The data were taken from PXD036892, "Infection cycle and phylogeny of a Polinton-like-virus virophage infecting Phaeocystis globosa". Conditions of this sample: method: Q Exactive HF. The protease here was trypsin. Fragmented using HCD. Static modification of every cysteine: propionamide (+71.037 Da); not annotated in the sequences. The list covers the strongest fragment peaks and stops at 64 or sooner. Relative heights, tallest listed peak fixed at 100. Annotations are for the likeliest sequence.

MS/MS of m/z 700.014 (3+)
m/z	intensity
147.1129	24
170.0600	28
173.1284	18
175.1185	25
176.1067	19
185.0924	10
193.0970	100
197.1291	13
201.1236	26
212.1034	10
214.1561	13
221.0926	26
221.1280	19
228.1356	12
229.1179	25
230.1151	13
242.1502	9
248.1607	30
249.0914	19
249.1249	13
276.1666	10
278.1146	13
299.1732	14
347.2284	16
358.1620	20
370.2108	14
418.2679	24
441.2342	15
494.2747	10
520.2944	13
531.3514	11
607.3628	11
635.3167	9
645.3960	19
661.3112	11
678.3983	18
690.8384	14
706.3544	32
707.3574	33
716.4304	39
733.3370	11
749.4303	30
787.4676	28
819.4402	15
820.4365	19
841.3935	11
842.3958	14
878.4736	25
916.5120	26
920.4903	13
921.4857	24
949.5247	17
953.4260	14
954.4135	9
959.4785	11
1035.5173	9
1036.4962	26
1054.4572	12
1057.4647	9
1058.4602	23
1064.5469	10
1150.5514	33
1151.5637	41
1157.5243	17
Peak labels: 147.1129 [y1], 193.0970 [a2], 201.1236 [y4-NH3++], 221.0926 [b2], 248.1607 [y2], 278.1146 [b3], 299.1732 [int ANL], 347.2284 [y3], 370.2108 [int AANL], 418.2679 [y4], 531.3514 [y5], 645.3960 [y6], 661.3112 [b6], 716.4304 [y7], 787.4676 [y8], 916.5120 [y9], 953.4260 [b8], 1054.4572 [b9]
Best hit: GYGFVHYETQEAANLAVTK
Posterior probability: 0.99
Modifications: none
Elemental formula: C95H140N24O30
Explained intensity: 36%
From protein: Polyadenylate-binding protein (PANT1444_LOCUS11531, A0A7S0ETD6)
Protein positions: 84-102
Residues whose order the peaks leave open: G1-Y2, F4-H6, Y7-E8